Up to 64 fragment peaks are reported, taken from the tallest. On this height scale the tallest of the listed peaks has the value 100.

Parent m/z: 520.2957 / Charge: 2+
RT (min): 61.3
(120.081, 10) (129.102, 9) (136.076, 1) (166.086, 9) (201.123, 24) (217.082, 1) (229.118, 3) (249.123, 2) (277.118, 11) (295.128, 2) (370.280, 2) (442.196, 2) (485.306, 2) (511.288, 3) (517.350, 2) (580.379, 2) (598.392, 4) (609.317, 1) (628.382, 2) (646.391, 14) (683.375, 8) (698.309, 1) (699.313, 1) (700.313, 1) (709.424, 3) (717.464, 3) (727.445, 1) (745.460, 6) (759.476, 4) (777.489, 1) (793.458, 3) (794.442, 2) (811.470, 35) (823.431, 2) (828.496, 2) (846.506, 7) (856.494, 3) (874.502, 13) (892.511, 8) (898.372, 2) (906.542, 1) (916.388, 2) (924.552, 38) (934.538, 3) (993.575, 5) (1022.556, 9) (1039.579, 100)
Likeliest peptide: DIKKIFEF
Conf.: 99%
Also possible: none
Mods: none | Chemical formula: C51H78N10O13 | Mass error: +1.8 ppm | Bonds covered: 7 of 7 | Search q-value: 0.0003 | Taxon: Homo sapiens | Order taken from the database: none
Assigned peaks: 120.081 imm F, 166.086 y1, 201.123 a2, 229.118 b2, 277.118 y2-H2O, 295.128 y2, 370.280 internal-IKK, 442.196 y3, 485.306 b4, 511.288 precursor-H2O^2+, 517.350 internal-KKIF, 580.379 b5-H2O, 598.392 b5, 683.375 y5, 717.464 a6, 727.445 b6-H2O, 745.460 b6, 793.458 y6-H2O, 794.442 y6-NH3, 811.470 y6, 846.506 a7, 856.494 b7-H2O, 874.502 b7, 906.542 y7-H2O, 924.552 y7, 1039.579 precursor

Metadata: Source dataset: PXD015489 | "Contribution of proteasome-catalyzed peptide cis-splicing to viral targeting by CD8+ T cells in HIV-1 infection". Sample source (organism): Homo sapiens. Sample conditions: strain: C8166; material: T cell line cells; treatment: uninfected; extract: HLA class I-bound peptides (W6/32 immunoprecipitation). Which protease was used? None; the peptides were measured undigested. Instrument used: Orbitrap Fusion Lumos.